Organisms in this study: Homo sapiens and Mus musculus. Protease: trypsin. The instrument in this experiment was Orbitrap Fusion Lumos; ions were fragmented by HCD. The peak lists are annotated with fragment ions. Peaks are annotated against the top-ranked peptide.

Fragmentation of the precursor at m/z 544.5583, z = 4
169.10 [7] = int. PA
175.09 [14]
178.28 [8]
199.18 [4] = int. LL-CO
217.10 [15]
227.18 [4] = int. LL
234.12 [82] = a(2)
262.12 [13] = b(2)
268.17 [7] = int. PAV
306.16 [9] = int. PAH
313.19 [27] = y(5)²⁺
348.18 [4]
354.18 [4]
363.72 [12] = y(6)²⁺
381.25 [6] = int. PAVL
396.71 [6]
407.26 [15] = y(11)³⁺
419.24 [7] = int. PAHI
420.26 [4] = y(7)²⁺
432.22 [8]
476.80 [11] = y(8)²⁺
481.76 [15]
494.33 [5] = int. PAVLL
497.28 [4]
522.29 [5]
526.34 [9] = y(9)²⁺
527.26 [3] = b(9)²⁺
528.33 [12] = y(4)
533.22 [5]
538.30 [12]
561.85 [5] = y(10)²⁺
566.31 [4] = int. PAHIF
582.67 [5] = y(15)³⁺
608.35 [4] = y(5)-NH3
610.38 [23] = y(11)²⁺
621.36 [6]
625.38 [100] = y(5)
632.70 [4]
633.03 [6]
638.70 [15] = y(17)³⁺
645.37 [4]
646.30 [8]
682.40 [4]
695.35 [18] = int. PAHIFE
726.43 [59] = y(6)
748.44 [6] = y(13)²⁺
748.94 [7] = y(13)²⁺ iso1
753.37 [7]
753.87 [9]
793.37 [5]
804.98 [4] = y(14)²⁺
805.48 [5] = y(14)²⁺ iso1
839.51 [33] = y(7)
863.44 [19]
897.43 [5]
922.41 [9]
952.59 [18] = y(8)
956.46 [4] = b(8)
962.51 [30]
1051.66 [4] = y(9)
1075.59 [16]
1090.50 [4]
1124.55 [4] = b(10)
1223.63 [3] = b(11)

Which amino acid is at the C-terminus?
Lysine, K.

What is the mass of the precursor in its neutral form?
Take the m/z, subtract 1.00728, multiply what remains by 4, and you get 2174.204 Da.

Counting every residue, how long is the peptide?
The peptide has 19 residues.

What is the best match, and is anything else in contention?
NFPAHIFEPAVLLTPPRQK (99%)

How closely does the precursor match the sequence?
The calculated m/z equals 544.5573; accordingly, the error equals +1.9 ppm.

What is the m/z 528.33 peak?
That peak, m/z 528.33, is y(4): the last 4 residues (PRQK), charge 1+.